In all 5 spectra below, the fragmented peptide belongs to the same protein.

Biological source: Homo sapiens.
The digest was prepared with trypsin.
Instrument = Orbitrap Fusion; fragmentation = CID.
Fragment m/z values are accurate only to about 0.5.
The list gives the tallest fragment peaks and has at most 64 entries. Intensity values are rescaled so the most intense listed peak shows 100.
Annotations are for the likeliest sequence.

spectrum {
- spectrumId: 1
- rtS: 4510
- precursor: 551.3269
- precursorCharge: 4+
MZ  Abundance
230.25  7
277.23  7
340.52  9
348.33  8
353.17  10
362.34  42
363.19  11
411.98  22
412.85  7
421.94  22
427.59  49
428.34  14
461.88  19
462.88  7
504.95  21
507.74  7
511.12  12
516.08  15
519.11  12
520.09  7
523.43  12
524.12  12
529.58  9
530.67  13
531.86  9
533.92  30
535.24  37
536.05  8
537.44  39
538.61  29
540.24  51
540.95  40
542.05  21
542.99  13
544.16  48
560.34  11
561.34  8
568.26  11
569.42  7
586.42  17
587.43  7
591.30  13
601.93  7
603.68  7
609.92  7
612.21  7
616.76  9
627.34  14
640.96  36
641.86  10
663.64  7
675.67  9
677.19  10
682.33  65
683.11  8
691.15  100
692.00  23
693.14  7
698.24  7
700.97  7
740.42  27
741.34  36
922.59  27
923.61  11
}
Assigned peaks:
591.30	y3 +SQK(tmt)
922.59	y6 +PSF
691.15	y8^2 +TK(tmt)
740.42	y9^2 +V
586.42	b4
362.34	b5^2 +H
411.98	b6^2 +V
568.26	b4-H2O
427.59	y7^3 or b8^3
587.43	b4 M+1
Best match: (tmt)-APSTHVTK(tmt)PSFSQK(tmt)
Assignment confidence: 99%

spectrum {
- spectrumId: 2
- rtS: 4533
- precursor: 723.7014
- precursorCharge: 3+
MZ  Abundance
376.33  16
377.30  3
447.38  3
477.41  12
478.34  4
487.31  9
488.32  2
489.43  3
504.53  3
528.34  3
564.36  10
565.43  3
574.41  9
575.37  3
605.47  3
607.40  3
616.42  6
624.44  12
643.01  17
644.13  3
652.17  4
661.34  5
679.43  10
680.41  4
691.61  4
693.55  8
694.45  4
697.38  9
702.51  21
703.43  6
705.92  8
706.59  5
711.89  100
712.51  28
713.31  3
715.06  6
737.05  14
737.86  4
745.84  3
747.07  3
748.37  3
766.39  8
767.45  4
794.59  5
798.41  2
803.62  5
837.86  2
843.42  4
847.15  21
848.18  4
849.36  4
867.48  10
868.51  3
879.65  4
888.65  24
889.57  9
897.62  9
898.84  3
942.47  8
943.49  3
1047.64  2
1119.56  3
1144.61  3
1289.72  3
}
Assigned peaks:
376.33	y1 +K(tmt)
477.41	y2 +T
564.36	y3 +S
679.43	y4 +D
766.39	y5 +S
867.48	y6 +T
798.41	y14^2
487.31	b3 +(tmt)-TGV
574.41	b4 +S
843.42	b7 +PGD
942.47	b8 +V
1144.61	b10 +SD
616.42	b11^2 +S
702.51	b13^2 +AT
745.84	b14^2 +S
847.15	b16^2 +DS
897.62	b17^2 +T
661.34	y4-H2O
748.37	y5-H2O
712.51	y12-H2O^2
643.01	b12-H2O^2
693.55	b13-H2O^2
737.05	b14-H2O^2
888.65	b17-H2O^2
377.30	y1 M+1
478.34	y2 M+1
488.32	b3 M+1
565.43	y3 M+1
575.37	b4 M+1
680.41	y4 M+1
767.45	y5 M+1
868.51	y6 M+1
943.49	b8 M+1
Best match: (tmt)-TGVSPGDVSDSATSDSTK(tmt)
Assignment confidence: 99%

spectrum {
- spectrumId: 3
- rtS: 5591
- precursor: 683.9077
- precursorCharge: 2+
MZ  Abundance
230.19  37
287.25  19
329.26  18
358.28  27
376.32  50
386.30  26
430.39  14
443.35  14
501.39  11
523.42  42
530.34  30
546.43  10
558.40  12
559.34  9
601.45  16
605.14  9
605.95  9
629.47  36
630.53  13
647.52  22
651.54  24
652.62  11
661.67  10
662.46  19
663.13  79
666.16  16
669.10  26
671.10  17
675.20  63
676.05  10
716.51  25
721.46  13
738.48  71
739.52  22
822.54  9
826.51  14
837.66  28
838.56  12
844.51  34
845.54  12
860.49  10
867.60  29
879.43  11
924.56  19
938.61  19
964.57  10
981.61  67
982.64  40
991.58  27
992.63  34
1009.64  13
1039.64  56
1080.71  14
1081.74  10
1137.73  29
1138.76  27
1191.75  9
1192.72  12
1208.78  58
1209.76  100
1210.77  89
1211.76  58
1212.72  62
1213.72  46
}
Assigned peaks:
376.32	y1 +K(tmt)
523.42	y2 +F
651.54	y3 +Q
738.48	y4 +S
837.66	y5 +V
924.56	y6 +S
981.61	y7 +G
1080.71	y8 +V
287.25	b1 +(tmt)-G
386.30	b2 +V
443.35	b3 +G
530.34	b4 +S
629.47	b5 +V
716.51	b6 +S
844.51	b7 +Q
991.58	b8 +F
721.46	y4-NH3
964.57	y7-NH3
826.51	b7-H2O
601.45	a5
358.28	a2 or y1-H2O
675.20	p-H2O^2
630.53	b5 M+1
652.62	y3 M+1
739.52	y4 M+1
838.56	y5 M+1
845.54	b7 M+1
982.64	y7 M+1
1081.74	y8 M+1
Best match: (tmt)-GVGSVSQFK(tmt)
Assignment confidence: 99%

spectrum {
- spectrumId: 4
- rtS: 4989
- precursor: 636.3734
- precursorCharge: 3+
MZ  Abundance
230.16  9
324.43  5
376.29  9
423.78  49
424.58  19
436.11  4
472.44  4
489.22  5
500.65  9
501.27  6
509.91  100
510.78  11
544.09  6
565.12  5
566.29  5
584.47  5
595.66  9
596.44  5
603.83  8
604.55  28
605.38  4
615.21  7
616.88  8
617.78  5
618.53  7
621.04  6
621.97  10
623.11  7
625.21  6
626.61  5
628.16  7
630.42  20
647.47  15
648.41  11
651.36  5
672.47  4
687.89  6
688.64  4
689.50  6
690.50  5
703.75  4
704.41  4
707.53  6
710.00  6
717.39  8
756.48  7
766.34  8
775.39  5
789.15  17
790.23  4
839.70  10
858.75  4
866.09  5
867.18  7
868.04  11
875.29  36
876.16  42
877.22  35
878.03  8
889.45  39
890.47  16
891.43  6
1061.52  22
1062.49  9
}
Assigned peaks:
376.29	y1 +K(tmt)
423.78	y3^2 +K(tmt)L
509.91	y5^2 +GD
595.66	y7^2 +GD
789.15	y11^2
501.27	b3 +(tmt)-TGL
717.39	b5 +SE
889.45	b7 +GD
1061.52	b9 +GD
710.00	b10^2 +K(tmt)
766.34	b11^2 +L
630.42	p-H2O^3
890.47	b7 M+1
1062.49	b9 M+1
Best match: (tmt)-TGLSEGDGDK(tmt)LK(tmt)
Assignment confidence: 98%

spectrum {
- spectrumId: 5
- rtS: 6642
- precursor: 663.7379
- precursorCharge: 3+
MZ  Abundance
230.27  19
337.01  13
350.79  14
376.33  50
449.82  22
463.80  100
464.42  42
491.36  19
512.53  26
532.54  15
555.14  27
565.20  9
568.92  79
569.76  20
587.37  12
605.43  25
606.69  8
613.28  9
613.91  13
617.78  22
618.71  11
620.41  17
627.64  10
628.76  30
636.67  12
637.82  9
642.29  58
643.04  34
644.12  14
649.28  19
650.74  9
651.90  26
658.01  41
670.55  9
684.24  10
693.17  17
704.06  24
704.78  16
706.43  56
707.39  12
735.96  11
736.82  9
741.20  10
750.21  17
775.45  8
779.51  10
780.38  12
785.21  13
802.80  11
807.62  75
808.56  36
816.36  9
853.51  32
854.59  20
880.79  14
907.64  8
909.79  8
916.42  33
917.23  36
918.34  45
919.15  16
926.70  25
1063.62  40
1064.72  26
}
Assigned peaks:
376.33	y1 +K(tmt)
491.36	y2 +D
605.43	y3 +N
706.43	y4 +T
853.51	y5 +F
1063.62	y7 +PL
532.54	y7^2
350.79	b2^2 +(tmt)-K(tmt)L
926.70	b4 +PE
463.80	b4^2
512.53	b5^2 +P
568.92	b6^2 +L
642.29	b7^2 +F
750.21	b9^2 +TN
807.62	b10^2 +D
587.37	y3-H2O or b1
693.17	b8^2 or y10-H2O^2
658.01	p-H2O^3
707.39	y4 M+1
854.59	y5 M+1
1064.72	y7 M+1
Best match: (tmt)-K(tmt)LPEPLFTNDK(tmt)
Assignment confidence: 99%

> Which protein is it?
Rho GTPase-activating protein 21 (ARHGAP21, Q5T5U3).